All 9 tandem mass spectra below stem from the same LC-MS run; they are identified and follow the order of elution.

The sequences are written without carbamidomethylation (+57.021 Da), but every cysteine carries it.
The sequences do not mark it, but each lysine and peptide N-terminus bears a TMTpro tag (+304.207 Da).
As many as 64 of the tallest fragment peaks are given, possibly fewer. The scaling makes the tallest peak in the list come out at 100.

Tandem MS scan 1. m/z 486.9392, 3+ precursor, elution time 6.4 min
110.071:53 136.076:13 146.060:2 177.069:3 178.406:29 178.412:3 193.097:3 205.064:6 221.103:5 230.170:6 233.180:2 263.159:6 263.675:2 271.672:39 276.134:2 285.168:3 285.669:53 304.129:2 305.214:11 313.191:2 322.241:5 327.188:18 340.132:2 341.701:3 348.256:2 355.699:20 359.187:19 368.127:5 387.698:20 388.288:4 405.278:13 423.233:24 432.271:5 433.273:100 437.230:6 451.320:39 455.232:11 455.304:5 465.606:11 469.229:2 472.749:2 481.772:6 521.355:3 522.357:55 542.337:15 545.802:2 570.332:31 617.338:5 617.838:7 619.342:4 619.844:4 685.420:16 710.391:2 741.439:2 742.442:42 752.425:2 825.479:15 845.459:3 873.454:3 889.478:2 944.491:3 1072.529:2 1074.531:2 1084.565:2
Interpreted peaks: 451.32 y1, 522.36 y2, 685.42 y3, 742.44 y4, 889.48 y5, 433.27 b1, 570.33 b2, 285.67 b2++, 359.19 b3++, 387.70 b4++, 469.23 b5++, 825.48 y5-CH4SO, 710.39 b4-CH4SO, 873.45 b5-CH4SO, 944.49 b6-CH4SO, 405.28 a1, 542.34 a2, 465.61 p-CH4SO+++, 177.07 internal M(+15.99)G-CO, 205.06 internal M(+15.99)G, 368.13 internal M(+15.99)GY, 110.07 imm(H), 136.08 imm(Y), 305.21 tag ion
Top hit: QHM(+15.99)GYAK
Confidence: 0.99
Other candidates: none
Calculated monoisotopic mass: 1457.7946 Da
From protein: Luc7-like protein 3 (LUC7L3, O95232)

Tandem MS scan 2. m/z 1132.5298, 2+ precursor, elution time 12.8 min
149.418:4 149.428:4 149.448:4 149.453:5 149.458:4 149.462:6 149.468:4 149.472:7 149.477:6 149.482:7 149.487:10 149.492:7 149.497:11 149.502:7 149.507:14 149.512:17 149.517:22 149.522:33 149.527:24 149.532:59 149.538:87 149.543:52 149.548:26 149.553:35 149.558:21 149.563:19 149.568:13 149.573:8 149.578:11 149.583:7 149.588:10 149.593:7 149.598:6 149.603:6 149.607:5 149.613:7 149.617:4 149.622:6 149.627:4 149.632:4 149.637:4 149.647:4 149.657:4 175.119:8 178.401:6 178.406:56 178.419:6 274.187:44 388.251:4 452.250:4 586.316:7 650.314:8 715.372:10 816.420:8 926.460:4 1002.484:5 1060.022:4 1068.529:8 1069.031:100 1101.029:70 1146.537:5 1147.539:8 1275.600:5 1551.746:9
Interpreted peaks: 175.12 y1, 274.19 y2, 715.37 y6, 816.42 y7, 1002.48 y9, 1146.54 y11, 452.25 b1, 650.31 b3-CH4SO, 926.46 b5-CH4SO
Top hit: M(+15.99)M(+15.99)DYLQGSGETPQTDVR
Confidence: 0.90
Other candidates: none
Calculated monoisotopic mass: 2263.0421 Da
From protein: Neutral alpha-glucosidase AB (GANAB, Q14697)

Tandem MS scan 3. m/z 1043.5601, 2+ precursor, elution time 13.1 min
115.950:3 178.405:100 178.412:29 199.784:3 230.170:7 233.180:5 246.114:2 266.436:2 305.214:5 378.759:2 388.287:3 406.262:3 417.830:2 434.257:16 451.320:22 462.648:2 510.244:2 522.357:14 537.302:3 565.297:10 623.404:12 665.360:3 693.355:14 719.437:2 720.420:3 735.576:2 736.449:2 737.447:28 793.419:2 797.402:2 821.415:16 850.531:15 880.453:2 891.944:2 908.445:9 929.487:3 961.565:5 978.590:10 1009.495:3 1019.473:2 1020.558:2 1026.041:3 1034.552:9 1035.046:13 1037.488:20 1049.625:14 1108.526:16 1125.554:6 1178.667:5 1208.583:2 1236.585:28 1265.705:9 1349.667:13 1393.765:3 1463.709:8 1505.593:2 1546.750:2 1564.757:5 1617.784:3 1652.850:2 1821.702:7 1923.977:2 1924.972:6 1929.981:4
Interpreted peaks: 451.32 y1, 522.36 y2, 623.40 y3, 737.45 y4, 850.53 y5, 978.59 y6, 1049.63 y7, 1178.67 y8, 1265.71 y9, 1393.77 y10, 1652.85 y12, 434.26 b1, 565.30 b2, 693.36 b3, 821.42 b4, 908.45 b5, 1037.49 b6, 1108.53 b7, 1236.59 b8, 1349.67 b9, 1463.71 b10, 1564.76 b11, 719.44 y4-H2O, 720.42 y4-NH3, 961.57 y6-NH3, 1019.47 b6-H2O, 1546.75 b11-H2O, 1617.78 b12-H2O, 406.26 a1, 537.30 a2, 665.36 a3, 793.42 a4, 880.45 a5, 1009.50 a6, 1208.58 a8, 1034.55 p-H2O++, 1035.05 p-NH3++, 305.21 tag ion
Top hit: EMQQSEAQINTAK
Confidence: 0.99
Other candidates: none
Calculated monoisotopic mass: 2085.1021 Da
From protein: Probable ATP-dependent RNA helicase DDX27 (DDX27, Q96GQ7)

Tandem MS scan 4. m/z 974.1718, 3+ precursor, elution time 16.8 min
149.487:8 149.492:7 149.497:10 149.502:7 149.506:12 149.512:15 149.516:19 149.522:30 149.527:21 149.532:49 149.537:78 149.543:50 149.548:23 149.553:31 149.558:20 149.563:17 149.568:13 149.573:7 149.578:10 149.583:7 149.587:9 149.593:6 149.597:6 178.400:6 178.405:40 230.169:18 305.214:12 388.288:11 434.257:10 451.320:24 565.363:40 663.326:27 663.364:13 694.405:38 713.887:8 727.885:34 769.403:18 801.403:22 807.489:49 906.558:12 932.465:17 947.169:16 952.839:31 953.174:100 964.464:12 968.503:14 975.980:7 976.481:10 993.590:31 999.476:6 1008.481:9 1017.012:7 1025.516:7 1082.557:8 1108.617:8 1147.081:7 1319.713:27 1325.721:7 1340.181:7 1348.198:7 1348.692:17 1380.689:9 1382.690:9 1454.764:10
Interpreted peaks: 451.32 y1, 565.36 y2, 694.41 y3, 807.49 y4, 906.56 y5, 993.59 y6, 1108.62 y7, 1319.71 y9, 434.26 b1, 663.33 b3, 1325.72 b6, 663.36 b6++, 1454.76 b7, 727.89 b7++, 801.40 b8++, 964.46 b11++, 952.84 p-CH4SO+++, 968.50 p-NH3+++, 305.21 tag ion, 953.17 p-CH4SO+++ M+1
Top hit: ENDKTEEM(+15.99)PNDSVLENK
Confidence: 0.99
Other candidates: none
Calculated monoisotopic mass: 2919.4953 Da
From protein: Nuclear autoantigenic sperm protein (NASP, P49321)

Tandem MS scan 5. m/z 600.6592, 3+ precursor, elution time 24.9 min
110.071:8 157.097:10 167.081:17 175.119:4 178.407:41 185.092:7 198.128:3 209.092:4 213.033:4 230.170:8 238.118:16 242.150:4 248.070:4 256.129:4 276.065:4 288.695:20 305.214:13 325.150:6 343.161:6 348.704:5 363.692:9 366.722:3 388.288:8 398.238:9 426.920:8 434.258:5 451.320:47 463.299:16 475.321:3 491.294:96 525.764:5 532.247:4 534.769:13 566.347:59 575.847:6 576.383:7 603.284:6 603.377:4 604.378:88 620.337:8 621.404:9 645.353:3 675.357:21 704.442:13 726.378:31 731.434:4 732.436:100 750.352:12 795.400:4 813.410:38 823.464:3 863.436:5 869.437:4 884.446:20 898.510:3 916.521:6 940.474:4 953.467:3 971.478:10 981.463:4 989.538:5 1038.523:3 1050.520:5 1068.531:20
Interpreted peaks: 451.32 y1, 566.35 y2, 726.38 y3, 363.69 y3++, 813.41 y4, 884.45 y5, 971.48 y6, 1068.53 y7, 534.77 y7++, 491.29 b1, 604.38 b2, 732.44 b3, 916.52 b5, 795.40 y4-H2O, 953.47 y6-H2O, 1050.52 y7-H2O, 525.76 y7-H2O++, 898.51 b5-H2O, 463.30 a1, 576.38 a2, 704.44 a3, 157.10 internal PS-CO, 167.08 internal PS-H2O, 185.09 internal PS, 238.12 internal PSA-H2O, 242.15 internal IQ, 248.07 internal SC, 256.13 internal PSA, 276.07 internal CD, 343.16 internal PSAS, 305.21 tag ion
Top hit: WIQPSASCDK
Confidence: 0.99
Other candidates: none
Calculated monoisotopic mass: 1798.9533 Da
From protein: Inner nuclear membrane protein Man1 (LEMD3, Q9Y2U8)

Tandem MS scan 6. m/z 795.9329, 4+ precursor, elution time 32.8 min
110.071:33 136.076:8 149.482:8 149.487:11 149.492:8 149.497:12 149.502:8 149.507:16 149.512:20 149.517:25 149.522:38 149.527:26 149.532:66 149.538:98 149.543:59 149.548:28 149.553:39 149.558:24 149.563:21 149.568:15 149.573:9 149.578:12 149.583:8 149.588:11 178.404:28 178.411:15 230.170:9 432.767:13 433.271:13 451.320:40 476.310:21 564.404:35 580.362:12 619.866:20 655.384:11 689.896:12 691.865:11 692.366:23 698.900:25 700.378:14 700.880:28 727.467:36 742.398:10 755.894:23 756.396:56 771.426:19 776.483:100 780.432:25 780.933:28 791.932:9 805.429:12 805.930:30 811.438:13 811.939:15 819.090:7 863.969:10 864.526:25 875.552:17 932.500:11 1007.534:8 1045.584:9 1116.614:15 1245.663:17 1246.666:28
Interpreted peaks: 451.32 y1, 564.40 y2, 727.47 y3, 864.53 y4, 432.77 y4++, 811.44 y11++, 476.31 b3++, 619.87 b6++, 655.38 b7++, 698.90 b8++, 780.43 b9++, 689.90 b8-H2O++, 771.43 b9-H2O++, 863.97 b11-NH3++, 110.07 imm(H), 136.08 imm(Y), 433.27 y4++ M+1, 780.93 b9++ M+1, 811.94 y11++ M+1
Top hit: KVDATDASYPSVNTCVHYLK
Confidence: 0.90
Other candidates: none
Calculated monoisotopic mass: 3179.7107 Da
From protein: E3 ubiquitin-protein ligase HECTD1 (HECTD1, Q9ULT8)

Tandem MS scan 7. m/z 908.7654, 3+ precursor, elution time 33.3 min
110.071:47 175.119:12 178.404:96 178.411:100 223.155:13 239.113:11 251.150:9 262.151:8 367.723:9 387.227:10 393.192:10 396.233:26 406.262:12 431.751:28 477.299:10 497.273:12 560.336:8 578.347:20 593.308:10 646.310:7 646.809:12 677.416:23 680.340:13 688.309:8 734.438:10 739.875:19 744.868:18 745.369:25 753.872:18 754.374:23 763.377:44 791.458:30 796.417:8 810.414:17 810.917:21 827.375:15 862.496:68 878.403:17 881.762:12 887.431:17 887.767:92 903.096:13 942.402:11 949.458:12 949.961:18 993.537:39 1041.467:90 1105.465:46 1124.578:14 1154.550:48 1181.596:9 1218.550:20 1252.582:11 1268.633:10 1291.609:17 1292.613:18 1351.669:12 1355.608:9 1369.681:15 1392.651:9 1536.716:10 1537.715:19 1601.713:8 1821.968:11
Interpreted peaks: 175.12 y1, 262.15 y2, 393.19 y3, 593.31 y5, 680.34 y6, 827.38 y7, 942.40 y8, 1105.47 y9, 1218.55 y10, 1355.61 y11, 406.26 b1, 477.30 b2, 578.35 b3, 677.42 b4, 734.44 b5, 791.46 b6, 862.50 b7, 993.54 b8, 1124.58 b9, 1181.60 b10, 1268.63 b11, 1369.68 b12, 753.87 b13++, 810.41 b14++, 949.46 b16++, 763.38 y7-CH4SO, 878.40 y8-CH4SO, 1041.47 y9-CH4SO, 1154.55 y10-CH4SO, 1291.61 y11-CH4SO, 1392.65 y12-CH4SO, 1536.72 y14-CH4SO, 560.34 b3-H2O, 1351.67 b12-H2O, 744.87 b13-H2O++, 887.43 p-CH4SO+++, 903.10 p-NH3+++, 110.07 imm(H), 745.37 b13-H2O++ M+1, 754.37 b13++ M+1, 810.92 b14++ M+1, 949.96 b16++ M+1, 1292.61 y11-CH4SO M+1, 1537.72 y14-CH4SO M+1
Top hit: TATVGGAMMGSTHIYDM(+15.99)STVMSR
Confidence: 0.99
Other candidates: none
Calculated monoisotopic mass: 2723.2712 Da
From protein: Splicing factor 3B subunit 2 (SF3B2, Q13435)

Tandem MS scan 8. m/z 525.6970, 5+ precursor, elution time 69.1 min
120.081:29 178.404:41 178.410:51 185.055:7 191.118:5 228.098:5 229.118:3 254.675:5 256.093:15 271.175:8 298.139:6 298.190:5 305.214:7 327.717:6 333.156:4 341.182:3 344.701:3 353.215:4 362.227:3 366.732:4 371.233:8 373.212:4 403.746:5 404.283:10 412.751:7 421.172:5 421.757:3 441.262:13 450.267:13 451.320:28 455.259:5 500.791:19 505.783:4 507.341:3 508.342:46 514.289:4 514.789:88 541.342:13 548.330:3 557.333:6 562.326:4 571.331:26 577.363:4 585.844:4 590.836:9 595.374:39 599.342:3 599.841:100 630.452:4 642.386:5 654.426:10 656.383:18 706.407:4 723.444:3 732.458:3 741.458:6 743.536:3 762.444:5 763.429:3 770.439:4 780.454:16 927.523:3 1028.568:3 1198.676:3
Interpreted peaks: 451.32 y1, 508.34 y2, 254.68 y2++, 595.37 y3, 298.19 y3++, 780.45 y5, 927.52 y6, 404.28 b1, 541.34 b2, 271.18 b2++, 654.43 b3, 327.72 b3++, 741.46 b4, 371.23 b4++, 421.76 b5++, 450.27 b6++, 1028.57 b7, 514.79 b7++, 571.33 b8++, 1198.68 b9, 599.84 b9++, 656.38 b10++, 770.44 b12++, 577.36 y3-H2O, 706.41 y4-NH3, 353.22 y4-H2O++, 762.44 y5-H2O, 763.43 y5-NH3, 455.26 y6-H2O++, 412.75 b5-H2O++, 441.26 b6-H2O++, 505.78 b7-H2O++, 562.33 b8-H2O++, 590.84 b9-H2O++, 229.12 internal ID, 333.16 internal FGQ, 421.17 internal DSAF, 120.08 imm(F), 305.21 tag ion
Top hit: VHLSTGELGIIDSAFGQSGK
Confidence: 0.99
Other candidates: none
Calculated monoisotopic mass: 2623.4467 Da
From protein: Selenocysteine-specific elongation factor (EEFSEC, P57772)

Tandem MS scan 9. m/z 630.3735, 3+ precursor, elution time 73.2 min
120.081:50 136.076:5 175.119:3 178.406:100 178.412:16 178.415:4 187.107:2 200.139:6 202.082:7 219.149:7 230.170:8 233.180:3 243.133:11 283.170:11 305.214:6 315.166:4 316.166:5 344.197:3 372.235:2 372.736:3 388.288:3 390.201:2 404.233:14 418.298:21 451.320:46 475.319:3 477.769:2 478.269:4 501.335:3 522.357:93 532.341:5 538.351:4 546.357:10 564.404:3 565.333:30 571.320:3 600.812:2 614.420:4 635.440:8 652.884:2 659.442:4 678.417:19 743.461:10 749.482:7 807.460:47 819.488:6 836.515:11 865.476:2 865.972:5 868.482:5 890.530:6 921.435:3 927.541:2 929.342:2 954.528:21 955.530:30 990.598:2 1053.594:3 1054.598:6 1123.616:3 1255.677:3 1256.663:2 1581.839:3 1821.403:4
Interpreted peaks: 451.32 y1, 522.36 y2, 635.44 y3, 749.48 y4, 836.52 y5, 418.30 b1, 565.33 b2, 678.42 b3, 807.46 b4, 954.53 b5, 1053.59 b6, 819.49 y5-NH3, 501.34 b2-CH4SO, 614.42 b3-CH4SO, 743.46 b4-CH4SO, 890.53 b5-CH4SO, 187.11 internal VS, 202.08 internal SN, 243.13 internal LE, 315.17 internal SNI, 390.20 internal LEF, 120.08 imm(F), 305.21 tag ion
Top hit: LM(+15.99)LEFVSNIAK
Confidence: 0.99
Other candidates: none
Calculated monoisotopic mass: 1888.0989 Da
From protein: Cochlin (COCH, O43405)

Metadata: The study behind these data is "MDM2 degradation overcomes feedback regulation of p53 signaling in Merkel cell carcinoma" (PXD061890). Sample origin: Homo sapiens. The protease here was trypsin. Acquisition details: instrument Orbitrap Fusion Lumos, fragmentation HCD.